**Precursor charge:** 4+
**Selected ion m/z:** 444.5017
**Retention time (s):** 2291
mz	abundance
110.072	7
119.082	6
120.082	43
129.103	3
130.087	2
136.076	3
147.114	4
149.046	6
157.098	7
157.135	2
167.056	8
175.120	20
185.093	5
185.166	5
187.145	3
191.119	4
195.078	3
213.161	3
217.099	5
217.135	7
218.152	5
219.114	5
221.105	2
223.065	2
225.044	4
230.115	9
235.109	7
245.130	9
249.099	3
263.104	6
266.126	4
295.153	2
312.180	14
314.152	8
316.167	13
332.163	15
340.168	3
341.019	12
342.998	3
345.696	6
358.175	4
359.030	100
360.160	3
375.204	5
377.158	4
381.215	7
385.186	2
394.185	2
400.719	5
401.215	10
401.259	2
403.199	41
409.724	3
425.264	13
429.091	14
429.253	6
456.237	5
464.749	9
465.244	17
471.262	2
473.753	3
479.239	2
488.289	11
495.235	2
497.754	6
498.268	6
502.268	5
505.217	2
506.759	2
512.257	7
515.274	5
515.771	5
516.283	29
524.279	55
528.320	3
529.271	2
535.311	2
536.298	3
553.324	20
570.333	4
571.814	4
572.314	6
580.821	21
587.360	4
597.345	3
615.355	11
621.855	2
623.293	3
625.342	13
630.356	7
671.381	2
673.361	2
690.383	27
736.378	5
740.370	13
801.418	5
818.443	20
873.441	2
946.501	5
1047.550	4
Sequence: SPFAIVITQQHQIHR [0.99]
Modified residues: none | Formula: C80H127N25O21 | Calculated mass: 1773.9638 Da | Precursor mass error: +7.8 ppm | Explained intensity: 63% | Protein: Nuclear receptor coactivator 5 (NCOA5, Q9HCD5) | Location: 250-264 | Measured neutral mass: 1773.978 Da
Assigned peaks:
- 524.279: y8²⁺
- 120.082: imm F
- 403.199: b4
- 516.283: b5
- 690.383: y5
- 580.821: y9²⁺
- 818.443: y6
- 175.120: y1
- 553.324: y4
- 465.244: y7-NH3²⁺
- 332.163: b3
- 312.180: y2
- 425.264: y3
- 316.167: internal PFA
- 488.289: a5
- 615.355: b6
- 401.215: y6-NH3²⁺
- 245.130: internal PF
- 230.115: internal TQ
- 314.152: b3-H2O
- 157.098: a2
- 110.072: imm H
- 217.135: internal PF-CO
- 630.356: y10²⁺
- 429.253: internal PFAI
- 345.696: y5²⁺
- 498.268: b5-H2O
- 375.204: a4
- 185.093: b2
- 515.771: y8-NH3²⁺
- 515.274: y8-H2O²⁺
- 219.114: internal FA
- 185.166: internal IV-CO
- 946.501: y7
- 801.418: y6-NH3
- 587.360: a6
- 358.175: internal TQQ
- 191.119: internal FA-CO
- 571.814: y9-H2O²⁺
- 266.126: internal QH
- 1047.550: y8
- 528.320: internal PFAIV
- 597.345: b6-H2O
- 409.724: y6²⁺
- 213.161: internal IV
- 473.753: y7²⁺
- 536.298: y4-NH3
- 495.235: internal TQQH
- 394.185: internal QQH
- 385.186: b4-H2O
- 471.262: internal ITQQ
- 535.311: y4-H2O
- 295.153: y2-NH3
- 673.361: y5-NH3

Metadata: Sample organism: Homo sapiens. The fragmentation method was HCD.